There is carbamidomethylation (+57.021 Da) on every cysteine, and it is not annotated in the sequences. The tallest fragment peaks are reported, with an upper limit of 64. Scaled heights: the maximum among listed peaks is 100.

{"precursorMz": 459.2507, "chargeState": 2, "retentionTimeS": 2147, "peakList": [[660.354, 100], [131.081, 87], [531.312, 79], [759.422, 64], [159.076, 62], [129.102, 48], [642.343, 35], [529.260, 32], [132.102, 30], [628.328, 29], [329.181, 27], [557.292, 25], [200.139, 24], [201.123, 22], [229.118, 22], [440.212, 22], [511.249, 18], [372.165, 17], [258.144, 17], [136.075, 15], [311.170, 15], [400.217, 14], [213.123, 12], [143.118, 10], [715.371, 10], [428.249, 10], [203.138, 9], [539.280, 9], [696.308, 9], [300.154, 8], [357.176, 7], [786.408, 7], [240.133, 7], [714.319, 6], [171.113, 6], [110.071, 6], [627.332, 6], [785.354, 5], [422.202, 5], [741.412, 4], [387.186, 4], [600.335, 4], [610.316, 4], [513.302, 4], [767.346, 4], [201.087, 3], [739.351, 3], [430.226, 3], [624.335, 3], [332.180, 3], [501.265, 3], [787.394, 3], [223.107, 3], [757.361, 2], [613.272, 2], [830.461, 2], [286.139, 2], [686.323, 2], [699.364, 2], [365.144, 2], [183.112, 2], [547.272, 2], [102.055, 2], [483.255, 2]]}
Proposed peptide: SAVEAKEAL
How sure: 0.99
Mods: none
Elemental formula: C39H68N10O15
Matched intensity: 69%
Cleavages seen: 7 of 8
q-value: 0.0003
Measured neutral mass: 916.487 Da
Stretches of unproven order: A5-K6
Marked peaks: 132.102 [y1] | 203.138 [y2] | 332.180 [y3] | 531.312 [y5] | 660.354 [y6] | 759.422 [y7] | 830.461 [y8] | 159.076 [b2] | 258.144 [b3] | 387.186 [b4] | 513.302 [y5-H2O] | 642.343 [y6-H2O] | 741.412 [y7-H2O] | 240.133 [b3-H2O] | 440.212 [b5-H2O] | 131.081 [a2] | 143.118 [AV-CO internal] | 171.113 [AV internal] | 200.139 [AK internal] | 201.087 [EA internal] | 201.123 [VE-CO internal] | 229.118 [VE internal] | 300.154 [AVE internal] | 311.170 [EAK-H2O internal] | 329.181 [EAK internal] | 400.217 [AKEA internal] | 428.249 [VEAK internal] | 102.055 [Imm-E]

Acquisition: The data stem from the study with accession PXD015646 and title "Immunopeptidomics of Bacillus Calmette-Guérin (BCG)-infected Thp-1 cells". PMA-differentiated THP-1 cells infected with BCG-GFP; lysis, immunoprecipitation with W6/32 (HLA class I), acid elution, RP-HPLC cleanup into two pooled fractions (odd/even); nanoLC-MS/MS on Orbitrap Fusion Lumos, HCD, searched with no enzyme specificity. The sample: organism: Homo sapiens infected with Mycobacterium bovis BCG; strain: THP-1; material: macrophage-like cells (PMA-differentiated); treatment: infection with BCG-GFP; extract: HLA class I-bound peptides (W6/32 immunoprecipitation); fraction: pooled odd HPLC fractions. Peptides analyzed as is, no protease digest. MS instrument: Orbitrap Fusion Lumos.